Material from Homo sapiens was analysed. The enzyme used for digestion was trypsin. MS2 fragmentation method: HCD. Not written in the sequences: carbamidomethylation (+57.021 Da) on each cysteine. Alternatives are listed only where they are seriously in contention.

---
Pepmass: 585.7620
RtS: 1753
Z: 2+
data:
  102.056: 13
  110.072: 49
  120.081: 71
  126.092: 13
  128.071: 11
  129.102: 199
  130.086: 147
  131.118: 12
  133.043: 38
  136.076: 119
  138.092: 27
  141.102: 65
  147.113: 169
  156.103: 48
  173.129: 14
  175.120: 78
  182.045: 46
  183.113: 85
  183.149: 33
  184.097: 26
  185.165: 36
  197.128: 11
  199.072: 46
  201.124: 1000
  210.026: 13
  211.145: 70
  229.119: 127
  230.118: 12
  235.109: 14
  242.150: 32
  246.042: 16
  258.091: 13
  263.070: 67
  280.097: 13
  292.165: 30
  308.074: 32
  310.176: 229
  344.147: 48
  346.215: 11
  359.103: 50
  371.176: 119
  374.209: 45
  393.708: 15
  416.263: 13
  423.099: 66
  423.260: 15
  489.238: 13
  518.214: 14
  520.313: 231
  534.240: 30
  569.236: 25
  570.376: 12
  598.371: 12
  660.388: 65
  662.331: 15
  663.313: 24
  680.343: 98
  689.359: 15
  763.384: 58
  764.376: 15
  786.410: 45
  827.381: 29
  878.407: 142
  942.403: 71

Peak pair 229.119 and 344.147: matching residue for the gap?
The separation is 115.028, consistent with aspartate (D) at residue mass 115.027.

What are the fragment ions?
- y1 +K, 147.113
- y2 +Y, 310.176
- y3 +L, 423.260
- y4 +P, 520.313
- y5 +C, 680.343
- y6 +M[Oxidation], 827.381
- y7 +D, 942.403
- b2 +DL, 229.119
- b3 +D, 344.147
- y1-H2O, 129.102
- y1-NH3, 130.086
- y2-H2O, 292.165
- y5-NH3, 663.313
- y6-CH4SO, 763.384
- y7-CH4SO, 878.407
- a2, 201.124
- PL-CO internal, 183.149
- PL internal, 211.145
- CP internal, 258.091
- DM[Oxidation] internal, 263.070
- M[Oxidation]C internal, 308.074
- CPL internal, 371.176
- PLY internal, 374.209
- DM[Oxidation]C internal, 423.099
- M[Oxidation]CPL internal, 518.214
- CPLY internal, 534.240
- immonium C(cam), 133.043
- immonium Y, 136.076

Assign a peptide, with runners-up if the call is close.
* DLDM[Oxidation]CPLYK, near certain

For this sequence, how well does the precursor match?
The error is -0.2 ppm, given a calculated m/z of 585.7621.